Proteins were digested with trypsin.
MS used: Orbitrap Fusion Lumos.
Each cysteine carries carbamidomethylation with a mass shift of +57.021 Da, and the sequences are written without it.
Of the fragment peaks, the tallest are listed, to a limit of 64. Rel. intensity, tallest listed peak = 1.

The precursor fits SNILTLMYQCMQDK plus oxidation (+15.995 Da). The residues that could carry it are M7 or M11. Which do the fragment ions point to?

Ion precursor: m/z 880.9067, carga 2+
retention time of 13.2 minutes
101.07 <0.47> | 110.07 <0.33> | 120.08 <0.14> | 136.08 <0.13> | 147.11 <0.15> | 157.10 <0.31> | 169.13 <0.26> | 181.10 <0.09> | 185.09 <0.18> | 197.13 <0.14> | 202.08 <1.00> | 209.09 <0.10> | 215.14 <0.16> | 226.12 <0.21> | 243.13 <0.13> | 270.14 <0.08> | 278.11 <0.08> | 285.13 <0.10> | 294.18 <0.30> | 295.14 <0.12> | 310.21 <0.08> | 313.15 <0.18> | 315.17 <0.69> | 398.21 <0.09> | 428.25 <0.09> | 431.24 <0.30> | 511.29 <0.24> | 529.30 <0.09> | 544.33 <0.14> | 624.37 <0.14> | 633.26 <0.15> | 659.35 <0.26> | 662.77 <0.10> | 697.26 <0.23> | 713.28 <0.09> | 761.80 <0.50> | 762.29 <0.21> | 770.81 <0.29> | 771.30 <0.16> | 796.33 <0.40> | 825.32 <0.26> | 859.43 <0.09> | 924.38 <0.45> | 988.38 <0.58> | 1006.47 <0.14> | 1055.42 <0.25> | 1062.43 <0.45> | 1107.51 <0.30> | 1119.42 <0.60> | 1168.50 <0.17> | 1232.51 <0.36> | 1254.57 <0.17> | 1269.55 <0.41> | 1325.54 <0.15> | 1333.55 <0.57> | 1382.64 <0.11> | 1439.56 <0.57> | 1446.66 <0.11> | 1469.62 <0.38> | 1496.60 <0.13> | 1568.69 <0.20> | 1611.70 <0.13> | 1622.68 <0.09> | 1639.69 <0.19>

Answer: M11 (SNILTLMYQCM(ox)QDK). M11 fits y5 at 697.26, y6 at 825.32 and y7 at 988.38; the alternative, M7, fails to.

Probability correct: 0.99
Peak assignments: 101.07: imm Q, 136.08: imm Y, 147.11: y1, 202.08: b2, 315.17: b3, 428.25: b4, 511.29: b5-H2O, 529.30: b5, 624.37: b6-H2O, 697.26: y5, 825.32: y6, 924.38: y7-CH4SO, 988.38: y7, 1055.42: y8-CH4SO, 1119.42: y8, 1232.51: y9, 1333.55: y10, 1382.64: y11-CH4SO